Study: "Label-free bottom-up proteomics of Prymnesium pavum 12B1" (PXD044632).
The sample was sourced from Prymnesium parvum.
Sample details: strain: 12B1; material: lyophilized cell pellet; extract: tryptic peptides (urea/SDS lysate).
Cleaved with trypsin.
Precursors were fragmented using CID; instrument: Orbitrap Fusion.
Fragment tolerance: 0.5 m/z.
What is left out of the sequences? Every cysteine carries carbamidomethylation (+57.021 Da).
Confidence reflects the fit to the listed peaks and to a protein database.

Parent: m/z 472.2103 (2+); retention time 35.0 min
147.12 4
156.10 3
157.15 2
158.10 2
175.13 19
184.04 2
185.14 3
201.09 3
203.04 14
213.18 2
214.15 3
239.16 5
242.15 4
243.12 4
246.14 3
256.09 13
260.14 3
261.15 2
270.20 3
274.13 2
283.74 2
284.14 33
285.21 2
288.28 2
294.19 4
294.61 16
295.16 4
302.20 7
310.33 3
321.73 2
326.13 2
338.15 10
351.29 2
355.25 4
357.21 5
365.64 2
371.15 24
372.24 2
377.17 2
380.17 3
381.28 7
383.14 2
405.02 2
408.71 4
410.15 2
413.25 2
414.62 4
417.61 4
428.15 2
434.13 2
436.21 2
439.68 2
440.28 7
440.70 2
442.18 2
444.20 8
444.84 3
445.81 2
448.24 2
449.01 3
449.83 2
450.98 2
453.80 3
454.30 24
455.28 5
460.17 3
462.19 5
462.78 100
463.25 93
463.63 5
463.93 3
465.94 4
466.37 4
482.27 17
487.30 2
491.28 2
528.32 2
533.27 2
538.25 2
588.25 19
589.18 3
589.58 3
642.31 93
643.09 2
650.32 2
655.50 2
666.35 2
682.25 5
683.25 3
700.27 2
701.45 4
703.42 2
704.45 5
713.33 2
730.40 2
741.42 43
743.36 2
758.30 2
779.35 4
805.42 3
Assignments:
y1 +K	147.12
y2 +F	294.19
y3 +S	381.28
y4 +T	482.27
y5 +C	642.31
y6 +V	741.42
y6(2+)	371.15
b2 +DS	203.04
b3 +V	302.20
b4 +C	462.19
b2-18	185.14
b3-18	284.14
b4-18	444.20
b7-18	779.35
a2	175.13
prec-18(2+)	462.78
Match: DSVCTSFK
Confidence: confident
Other possibilities: none found
Precursor error: -6.0 ppm | Intensity explained: 50% | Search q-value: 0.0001 | Source protein: Nucleotide-diphospho-sugar transferase domain-containing protein (AB1Y20_012815, A0AB34IKW9) | Residues: 106-113 | Organism: Prymnesium parvum | Neutral mass: 942.406 Da | Order not shown by the fragments: D1-S2